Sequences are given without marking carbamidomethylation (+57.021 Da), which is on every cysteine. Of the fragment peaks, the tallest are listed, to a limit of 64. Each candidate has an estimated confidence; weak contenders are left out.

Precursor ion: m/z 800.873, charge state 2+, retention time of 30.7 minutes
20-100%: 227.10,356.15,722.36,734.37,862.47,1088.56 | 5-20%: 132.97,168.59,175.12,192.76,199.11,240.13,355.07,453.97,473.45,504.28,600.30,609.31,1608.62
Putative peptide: (ac)-DPEEPEKTELSER
Chance of being right: 0.99
Elemental formula: C66H105N17O29; Calculated mass: 1599.7264 Da; Share of listed intensity explained: 79%; Cleavages seen: 7 of 12; Protein match: Peptidylprolyl isomerase domain and WD repeat-containing protein 1 (PPWD1, Q96BP3); Organism: Homo sapiens
Peak labels: 175.12 y1+, 227.10 a2+, 356.15 a3+, 504.28 y4+, 600.30 y10-H2O++, 609.31 y10++, 722.36 y12++, 734.37 y6+, 862.47 y7+, 1088.56 y9+

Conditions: Sample species: Homo sapiens. Enzyme used for proteolysis: trypsin. MS/MS fragmentation: HCD.